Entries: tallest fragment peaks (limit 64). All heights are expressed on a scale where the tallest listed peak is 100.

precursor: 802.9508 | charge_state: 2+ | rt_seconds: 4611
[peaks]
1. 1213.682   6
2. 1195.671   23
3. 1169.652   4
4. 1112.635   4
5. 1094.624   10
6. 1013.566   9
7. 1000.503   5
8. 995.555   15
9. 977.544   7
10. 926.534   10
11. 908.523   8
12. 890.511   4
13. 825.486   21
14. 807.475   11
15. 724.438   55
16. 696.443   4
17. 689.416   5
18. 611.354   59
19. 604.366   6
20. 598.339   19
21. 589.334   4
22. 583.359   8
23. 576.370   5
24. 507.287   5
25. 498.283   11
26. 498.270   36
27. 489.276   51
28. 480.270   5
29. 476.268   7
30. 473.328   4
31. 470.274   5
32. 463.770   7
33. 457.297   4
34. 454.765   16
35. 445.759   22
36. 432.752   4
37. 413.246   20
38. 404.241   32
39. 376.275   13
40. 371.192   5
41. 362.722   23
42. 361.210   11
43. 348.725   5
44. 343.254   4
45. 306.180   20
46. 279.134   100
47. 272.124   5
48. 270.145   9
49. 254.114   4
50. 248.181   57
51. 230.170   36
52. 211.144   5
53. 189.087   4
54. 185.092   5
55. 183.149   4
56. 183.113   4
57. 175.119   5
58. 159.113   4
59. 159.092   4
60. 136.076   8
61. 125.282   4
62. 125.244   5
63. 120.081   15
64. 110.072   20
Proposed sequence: (tmt)-MHLLTTSVTLPY
Reliability: 99%
PTMs: a TMT 6/10/11-plex tag on the N-terminus; Elemental formula: C71[13C]4H122N15[15N]O20S; Monoisotopic mass: 1603.8847 Da; Precursor mass error: +1.5 ppm; Explained intensity: 58%; Bond coverage: 10 of 11; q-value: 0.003; Specificity: one end was not made by the enzyme; Order taken from the database: P11-Y12
What each peak is: {"110.072": "immonium H", "136.076": "immonium Y", "183.149": "internal-LP-CO", "189.087": "internal-TS", "211.144": "internal-LP", "230.170": "tag ion", "279.134": "y2", "361.210": "b1", "454.765": "b6-H2O 2+", "463.770": "b6 2+", "470.274": "a2", "498.270": "b2", "498.283": "b7-H2O 2+", "507.287": "b7 2+", "583.359": "a3", "598.339": "b9-H2O 2+", "611.354": "b3", "696.443": "a4", "724.438": "b4", "807.475": "b5-H2O", "825.486": "b5", "908.523": "b6-H2O", "926.534": "b6", "995.555": "b7-H2O", "1013.566": "b7", "1094.624": "b8-H2O", "1112.635": "b8", "1195.671": "b9-H2O", "1213.682": "b9"}

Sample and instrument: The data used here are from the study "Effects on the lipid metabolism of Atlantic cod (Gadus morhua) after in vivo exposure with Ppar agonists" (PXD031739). Sample from Gadus morhua. Sample conditions: material: liver. The proteins were cleaved with trypsin. Spectra were acquired by HCD fragmentation; the instrument was Q Exactive.